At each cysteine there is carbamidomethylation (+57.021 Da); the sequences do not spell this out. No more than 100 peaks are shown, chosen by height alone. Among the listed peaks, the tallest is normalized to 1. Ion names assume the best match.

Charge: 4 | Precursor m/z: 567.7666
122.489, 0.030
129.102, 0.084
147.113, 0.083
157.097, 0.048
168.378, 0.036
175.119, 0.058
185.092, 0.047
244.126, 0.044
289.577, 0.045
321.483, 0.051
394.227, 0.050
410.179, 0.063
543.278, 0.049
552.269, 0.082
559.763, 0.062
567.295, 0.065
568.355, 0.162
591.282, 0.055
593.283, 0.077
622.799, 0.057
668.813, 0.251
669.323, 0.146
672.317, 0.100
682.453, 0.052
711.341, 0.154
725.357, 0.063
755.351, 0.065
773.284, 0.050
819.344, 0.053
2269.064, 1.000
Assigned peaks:
147.11,y1 +K
543.28,y4 +MQH
672.32,y5 +E
819.34,y6 +M[Oxidation]
410.18,y6^2
185.09,b2 +SP
711.34,b7
668.81,b12^2
725.36,b13^2 +I
129.10,y1-H2O
755.35,y6-CH4SO
157.10,a2
ID: SPDKPADLHM[Oxidation]VEIM[Oxidation]EMQHK
ID confidence: 80%
Alternative assignments: SPDKPADLHM[Oxidation]VEIMEM[Oxidation]QHK (10%)
Too few site-determining ions to place the modification firmly.
From protein: T-complex protein 1 subunit zeta (LOC113496326, A0A7E5VT10)
Location: 181-199
Organism: Trichoplusia ni

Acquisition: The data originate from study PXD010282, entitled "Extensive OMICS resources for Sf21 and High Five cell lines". Species in the dataset: Spodoptera frugiperda and Trichoplusia ni. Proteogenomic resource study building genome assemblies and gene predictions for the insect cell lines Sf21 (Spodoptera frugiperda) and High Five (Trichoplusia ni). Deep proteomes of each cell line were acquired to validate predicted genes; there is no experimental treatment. Experimental condition: strain: High Five; material: cells; extract: tryptic peptides, high pH reversed-phase prefractionated; method: MaxQuant Andromeda peak list, HCD FTMS. The proteins had been digested by trypsin. Peaks come from MaxQuant's processed lists, in which most multiply charged fragments are given as 1+.